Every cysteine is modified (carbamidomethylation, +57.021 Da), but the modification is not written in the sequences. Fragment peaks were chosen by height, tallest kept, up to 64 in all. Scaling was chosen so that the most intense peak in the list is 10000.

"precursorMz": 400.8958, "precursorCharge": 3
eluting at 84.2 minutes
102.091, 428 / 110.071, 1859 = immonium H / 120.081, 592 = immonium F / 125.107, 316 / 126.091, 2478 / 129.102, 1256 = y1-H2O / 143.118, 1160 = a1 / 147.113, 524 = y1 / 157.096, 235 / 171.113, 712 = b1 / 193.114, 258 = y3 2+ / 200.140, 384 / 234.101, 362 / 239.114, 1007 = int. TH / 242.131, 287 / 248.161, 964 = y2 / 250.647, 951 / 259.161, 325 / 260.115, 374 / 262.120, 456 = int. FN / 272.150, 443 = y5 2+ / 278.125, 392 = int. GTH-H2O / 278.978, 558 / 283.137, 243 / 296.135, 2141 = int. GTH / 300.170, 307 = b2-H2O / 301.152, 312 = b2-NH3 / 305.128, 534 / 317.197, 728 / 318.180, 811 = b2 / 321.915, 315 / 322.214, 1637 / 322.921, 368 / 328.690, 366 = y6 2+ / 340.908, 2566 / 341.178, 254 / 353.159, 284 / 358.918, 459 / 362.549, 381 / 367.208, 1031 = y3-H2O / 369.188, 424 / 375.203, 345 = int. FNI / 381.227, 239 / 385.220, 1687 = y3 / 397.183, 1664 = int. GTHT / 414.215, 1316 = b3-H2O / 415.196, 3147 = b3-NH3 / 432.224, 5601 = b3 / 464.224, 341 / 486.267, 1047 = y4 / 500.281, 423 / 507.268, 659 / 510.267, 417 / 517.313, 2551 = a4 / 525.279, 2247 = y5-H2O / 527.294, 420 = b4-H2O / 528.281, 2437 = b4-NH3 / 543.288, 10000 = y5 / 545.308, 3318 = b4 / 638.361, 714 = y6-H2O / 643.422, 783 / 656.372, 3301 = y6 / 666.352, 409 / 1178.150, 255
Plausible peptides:
#1 (ac)-KFNILGTHTK	confident, 99%
Modified residues: acetylation on the N-terminus
Elemental formula: C55H89N15O15
Theoretical neutral mass: 1199.6663 Da
Error: -0.6 ppm
Matched intensity: 75%
Bonds covered: 9 of 9
Organism: Homo sapiens
Neutral mass: 1199.666 Da
Order not fixed by the main ion series: none

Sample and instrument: The origin of the sample is Homo sapiens. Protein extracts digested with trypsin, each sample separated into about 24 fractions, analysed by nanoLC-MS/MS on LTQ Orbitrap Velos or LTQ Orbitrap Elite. Protease used: trypsin. The spectra were recorded with HCD fragmentation.